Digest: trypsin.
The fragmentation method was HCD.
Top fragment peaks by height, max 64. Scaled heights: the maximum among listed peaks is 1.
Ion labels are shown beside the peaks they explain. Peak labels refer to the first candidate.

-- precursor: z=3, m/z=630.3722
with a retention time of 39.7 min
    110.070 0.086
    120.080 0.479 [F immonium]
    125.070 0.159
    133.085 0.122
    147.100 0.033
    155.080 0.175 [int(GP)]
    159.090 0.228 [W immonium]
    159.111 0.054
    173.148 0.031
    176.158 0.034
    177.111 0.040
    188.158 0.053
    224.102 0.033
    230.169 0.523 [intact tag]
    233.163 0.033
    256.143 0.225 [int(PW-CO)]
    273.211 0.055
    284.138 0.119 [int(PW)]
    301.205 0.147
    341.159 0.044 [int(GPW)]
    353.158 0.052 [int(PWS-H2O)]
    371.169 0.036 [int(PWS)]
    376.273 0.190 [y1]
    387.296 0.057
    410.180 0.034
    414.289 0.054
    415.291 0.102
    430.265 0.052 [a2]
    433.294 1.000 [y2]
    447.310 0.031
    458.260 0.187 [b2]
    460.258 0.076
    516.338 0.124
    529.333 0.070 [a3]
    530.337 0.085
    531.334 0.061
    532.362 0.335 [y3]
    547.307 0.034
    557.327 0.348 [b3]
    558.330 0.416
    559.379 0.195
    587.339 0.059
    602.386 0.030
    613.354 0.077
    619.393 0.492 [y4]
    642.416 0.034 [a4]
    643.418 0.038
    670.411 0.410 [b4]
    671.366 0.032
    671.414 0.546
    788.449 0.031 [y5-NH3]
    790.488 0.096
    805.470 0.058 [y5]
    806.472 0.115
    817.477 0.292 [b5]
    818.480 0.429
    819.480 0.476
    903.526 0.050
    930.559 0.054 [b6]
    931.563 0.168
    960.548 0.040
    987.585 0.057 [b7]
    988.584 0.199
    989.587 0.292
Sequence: (tmt)-PMVLFLGPWSVGK(tmt), 99%
Modified residues: a TMT 6/10/11-plex tag on the N-terminus and a TMT 6/10/11-plex tag on K13 | Calculated monoisotopic mass: 1888.1050 Da | Error: -5.4 ppm | Intensity explained: 53% | Bonds covered: 11 of 12 | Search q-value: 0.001 | Measured neutral mass: 1888.095 Da | Stretches of unproven order: P1-M2